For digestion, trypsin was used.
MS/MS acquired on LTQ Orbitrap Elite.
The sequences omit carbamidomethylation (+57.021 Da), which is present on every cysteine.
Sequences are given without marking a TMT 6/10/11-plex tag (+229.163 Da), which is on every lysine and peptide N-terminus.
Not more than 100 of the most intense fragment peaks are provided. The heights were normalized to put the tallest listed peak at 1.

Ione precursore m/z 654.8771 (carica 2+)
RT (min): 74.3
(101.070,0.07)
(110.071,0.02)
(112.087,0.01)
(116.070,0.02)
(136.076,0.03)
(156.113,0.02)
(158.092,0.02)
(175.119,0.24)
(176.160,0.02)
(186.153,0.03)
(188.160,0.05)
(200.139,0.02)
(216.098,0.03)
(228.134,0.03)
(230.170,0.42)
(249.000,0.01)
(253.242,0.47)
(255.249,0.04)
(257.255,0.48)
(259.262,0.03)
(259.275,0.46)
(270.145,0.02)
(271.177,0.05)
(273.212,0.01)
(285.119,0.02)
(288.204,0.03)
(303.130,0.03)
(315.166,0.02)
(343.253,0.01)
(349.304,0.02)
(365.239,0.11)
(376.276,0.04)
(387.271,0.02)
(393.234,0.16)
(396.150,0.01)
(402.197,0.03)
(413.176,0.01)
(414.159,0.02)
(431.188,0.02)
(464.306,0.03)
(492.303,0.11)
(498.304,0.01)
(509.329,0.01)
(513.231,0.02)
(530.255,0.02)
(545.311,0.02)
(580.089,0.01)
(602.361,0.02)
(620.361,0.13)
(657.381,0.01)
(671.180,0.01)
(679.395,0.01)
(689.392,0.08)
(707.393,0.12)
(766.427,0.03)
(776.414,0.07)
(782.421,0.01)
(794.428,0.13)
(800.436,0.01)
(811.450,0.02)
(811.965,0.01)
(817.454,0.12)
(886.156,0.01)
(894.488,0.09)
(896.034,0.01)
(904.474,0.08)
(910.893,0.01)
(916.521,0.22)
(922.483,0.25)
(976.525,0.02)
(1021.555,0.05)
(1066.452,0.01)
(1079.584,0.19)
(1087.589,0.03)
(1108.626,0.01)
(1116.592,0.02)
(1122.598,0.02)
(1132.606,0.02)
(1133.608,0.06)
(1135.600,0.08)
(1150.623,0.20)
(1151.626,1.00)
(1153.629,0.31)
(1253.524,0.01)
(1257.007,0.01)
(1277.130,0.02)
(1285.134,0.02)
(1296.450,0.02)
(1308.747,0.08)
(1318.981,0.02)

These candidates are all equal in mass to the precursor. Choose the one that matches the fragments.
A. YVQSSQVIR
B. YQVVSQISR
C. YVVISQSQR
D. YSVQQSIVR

A; YVQSSQVIR.

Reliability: 0.99
Assigned peaks:
101.07	immonium Q
112.09	immonium R-17
136.08	immonium Y
158.09	y1-17
175.12	y1
230.17	intact tag
271.18	y2-17
285.12	internal QSS-18
288.20	y2
303.13	internal QSS
315.17	internal VQS
365.24	a1
387.27	y3
393.23	b1
402.20	internal VQSS
431.19	internal QSSQ
464.31	a2
492.30	b2
498.30	y4-17
602.36	y5
620.36	b3
679.40	a4
689.39	y6
707.39	b4
766.43	a5
776.41	b5-18
794.43	b5
817.45	y7
894.49	a6
904.47	b6-18
916.52	y8
922.48	b6
1021.56	b7
1308.75	precursor